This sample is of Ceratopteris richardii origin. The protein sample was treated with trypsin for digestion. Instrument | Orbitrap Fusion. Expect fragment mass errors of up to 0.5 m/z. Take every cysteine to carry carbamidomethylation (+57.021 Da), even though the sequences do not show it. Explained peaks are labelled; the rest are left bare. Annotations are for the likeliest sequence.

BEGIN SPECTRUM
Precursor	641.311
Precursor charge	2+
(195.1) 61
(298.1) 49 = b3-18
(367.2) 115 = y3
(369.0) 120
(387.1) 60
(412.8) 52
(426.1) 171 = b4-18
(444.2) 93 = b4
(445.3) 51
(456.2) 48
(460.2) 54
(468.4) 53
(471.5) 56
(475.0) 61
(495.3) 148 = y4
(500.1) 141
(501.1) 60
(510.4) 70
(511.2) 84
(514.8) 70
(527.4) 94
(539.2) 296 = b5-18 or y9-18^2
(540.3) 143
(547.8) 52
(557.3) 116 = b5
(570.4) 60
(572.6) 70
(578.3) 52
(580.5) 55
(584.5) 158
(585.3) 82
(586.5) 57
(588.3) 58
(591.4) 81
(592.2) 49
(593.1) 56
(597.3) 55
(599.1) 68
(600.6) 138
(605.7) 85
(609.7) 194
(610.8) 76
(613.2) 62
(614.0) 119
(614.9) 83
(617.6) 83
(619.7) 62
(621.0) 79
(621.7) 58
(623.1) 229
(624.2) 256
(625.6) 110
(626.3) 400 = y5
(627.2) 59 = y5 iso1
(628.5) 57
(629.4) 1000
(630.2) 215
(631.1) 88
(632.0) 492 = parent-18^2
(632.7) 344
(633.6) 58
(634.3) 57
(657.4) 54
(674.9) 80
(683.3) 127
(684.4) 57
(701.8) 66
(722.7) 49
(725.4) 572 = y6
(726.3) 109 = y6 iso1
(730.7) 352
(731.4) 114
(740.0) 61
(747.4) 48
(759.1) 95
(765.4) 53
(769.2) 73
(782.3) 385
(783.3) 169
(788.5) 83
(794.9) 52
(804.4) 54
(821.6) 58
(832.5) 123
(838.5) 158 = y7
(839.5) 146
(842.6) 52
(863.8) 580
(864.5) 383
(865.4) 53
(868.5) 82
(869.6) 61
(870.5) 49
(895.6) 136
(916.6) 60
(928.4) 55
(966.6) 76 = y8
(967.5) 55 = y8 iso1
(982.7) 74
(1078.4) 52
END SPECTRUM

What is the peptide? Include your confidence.
EGEQIVMQYGK [0.99]

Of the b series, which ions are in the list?
b4 and b5.

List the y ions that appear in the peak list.
y3, y4, y5, y6, y7 and y8.